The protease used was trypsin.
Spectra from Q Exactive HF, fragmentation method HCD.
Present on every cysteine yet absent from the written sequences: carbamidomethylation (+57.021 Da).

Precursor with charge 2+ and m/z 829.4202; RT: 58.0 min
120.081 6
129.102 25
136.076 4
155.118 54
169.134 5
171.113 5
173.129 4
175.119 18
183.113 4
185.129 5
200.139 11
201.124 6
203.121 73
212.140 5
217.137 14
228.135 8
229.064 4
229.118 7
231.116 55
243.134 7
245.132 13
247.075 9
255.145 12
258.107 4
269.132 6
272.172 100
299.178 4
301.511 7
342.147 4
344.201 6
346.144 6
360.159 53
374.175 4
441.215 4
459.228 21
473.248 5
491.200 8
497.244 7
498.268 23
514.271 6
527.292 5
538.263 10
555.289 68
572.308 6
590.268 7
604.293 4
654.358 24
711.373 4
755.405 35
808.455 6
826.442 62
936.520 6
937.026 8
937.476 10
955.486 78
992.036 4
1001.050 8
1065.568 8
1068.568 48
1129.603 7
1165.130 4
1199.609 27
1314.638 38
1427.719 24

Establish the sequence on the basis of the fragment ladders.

Given a precursor m/z of 829.4202 and a charge of 2+, the neutral mass equals 1656.826 Da.

Here is the y series, read from the C-terminus and starting from water plus a proton (19.018):
y1 175.119: +156.101 = R
y2 272.172: +97.053 = P
y4 498.268: +226.096 = a mass that would fit E + P
y5 555.289: +57.021 = G
y6 654.358: +99.069 = V
y7 755.405: +101.047 = T
y8 826.442: +71.037 = A
y9 955.486: +129.044 = E
y10 1068.568: +113.082 = L/I
y11 1199.609: +131.041 = M
y12 1314.638: +115.029 = D
y13 1427.719: +113.081 = L/I
Subtracting the last y ion from MH+: 230.11 = a mass that would fit M + V

b series, N-terminal end first, starting from the mass of a proton (1.007):
b2 231.116: +230.109 = a mass that would fit E + T, or M + V
b3 344.201: +113.085 = L/I
b4 459.228: +115.027 = D
b5 590.268: +131.040 = M

From these steps alone: <gap 230.109>LDMLEATVG<gap 226.096>PR. I and L are not distinguished.

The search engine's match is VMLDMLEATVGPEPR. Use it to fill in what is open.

230.109 = VM (calculated 230.109)
226.096 = PE (calculated 226.095)
Total: 1656.822 Da calculated, 1656.826 Da from the precursor.

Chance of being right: 99%
Fragment ions: 272.172 [y2]; 955.486 [y9]; 203.121 [a2]; 555.289 [y5]; 826.442 [y8]; 231.116 [b2]; 360.159 [MLD internal]; 1068.568 [y10]; 1314.638 [y12]; 755.405 [y7]; 1199.609 [y11]; 1427.719 [y13]; 654.358 [y6]; 498.268 [y4]; 459.228 [b4]; 175.119 [y1]; 217.137 [ML-CO internal]; 245.132 [ML internal]; 255.145 [y2-NH3]; 538.263 [y5-NH3]; 937.476 [y9-H2O]; 247.075 [DM internal]; 491.200 [MLDM internal]; 229.118 [LD internal]; 590.268 [b5]; 243.134 [LE internal]; 344.201 [b3]; 201.124 [TV internal]; 441.215 [b4-H2O]; 183.113 [TV-H2O internal]; 173.129 [TV-CO internal]; 374.175 [MLE internal]